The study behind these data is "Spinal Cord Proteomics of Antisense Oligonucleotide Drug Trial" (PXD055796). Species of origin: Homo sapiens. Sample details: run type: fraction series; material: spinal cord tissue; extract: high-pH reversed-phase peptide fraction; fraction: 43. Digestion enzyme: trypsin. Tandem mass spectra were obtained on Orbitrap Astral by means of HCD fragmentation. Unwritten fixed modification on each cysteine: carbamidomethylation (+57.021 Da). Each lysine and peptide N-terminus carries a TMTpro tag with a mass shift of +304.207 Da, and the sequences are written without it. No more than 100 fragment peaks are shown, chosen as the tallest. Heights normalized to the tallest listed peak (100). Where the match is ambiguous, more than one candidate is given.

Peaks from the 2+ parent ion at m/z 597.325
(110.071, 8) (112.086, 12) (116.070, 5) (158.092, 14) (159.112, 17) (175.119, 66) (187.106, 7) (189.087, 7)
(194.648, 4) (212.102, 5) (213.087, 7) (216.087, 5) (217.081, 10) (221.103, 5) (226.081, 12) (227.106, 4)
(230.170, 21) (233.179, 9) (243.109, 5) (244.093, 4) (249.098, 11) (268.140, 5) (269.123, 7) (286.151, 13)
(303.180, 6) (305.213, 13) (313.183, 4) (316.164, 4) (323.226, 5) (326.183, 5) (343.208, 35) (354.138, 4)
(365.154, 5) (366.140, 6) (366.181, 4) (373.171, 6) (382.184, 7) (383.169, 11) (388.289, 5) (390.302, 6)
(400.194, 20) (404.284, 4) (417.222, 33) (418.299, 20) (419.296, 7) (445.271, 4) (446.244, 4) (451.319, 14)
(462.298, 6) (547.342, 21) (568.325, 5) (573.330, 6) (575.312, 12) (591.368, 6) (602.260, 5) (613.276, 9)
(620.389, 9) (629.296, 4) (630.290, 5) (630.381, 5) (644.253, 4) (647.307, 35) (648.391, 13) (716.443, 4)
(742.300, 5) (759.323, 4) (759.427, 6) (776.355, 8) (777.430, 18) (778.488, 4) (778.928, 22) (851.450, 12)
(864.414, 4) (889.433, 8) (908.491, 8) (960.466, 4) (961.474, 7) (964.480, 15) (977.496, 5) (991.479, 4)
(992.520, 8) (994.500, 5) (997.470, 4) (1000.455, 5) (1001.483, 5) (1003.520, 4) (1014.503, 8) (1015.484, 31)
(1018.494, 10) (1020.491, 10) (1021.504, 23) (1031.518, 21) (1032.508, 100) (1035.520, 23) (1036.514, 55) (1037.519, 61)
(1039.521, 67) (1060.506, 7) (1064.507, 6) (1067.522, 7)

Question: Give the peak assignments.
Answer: y1 (175.119) | y5 (647.307) | y3 (417.222) | b2 (547.342) | y3-NH3 (400.194) | b1 (418.299) | b4 (777.430) | y1-NH3 (158.092) | y2-NH3 (286.151) | intact tag (305.213) | b3 (648.391) | R-NH3 immonium (112.086) | a3 (620.389) | y6 (776.355) | y2 (303.180) | b4-H2O (759.427) | a1 (390.302) | y5-NH3 (630.290) | b3-H2O (630.381) | y6-NH3 (759.323) | y5-H2O (629.296)

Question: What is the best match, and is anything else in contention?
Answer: LETENQR
Assignment confidence: 0.99
Alternative assignments: none

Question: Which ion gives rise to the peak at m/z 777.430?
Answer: m/z: 777.430 | Ion: b4 | Description: the first 4 residues (LETE), charge 1+

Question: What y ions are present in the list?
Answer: y1, y2, y3, y5 and y6.

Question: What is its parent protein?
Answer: Adenylate cyclase type 8 (ADCY8, P40145), residues 363 to 369.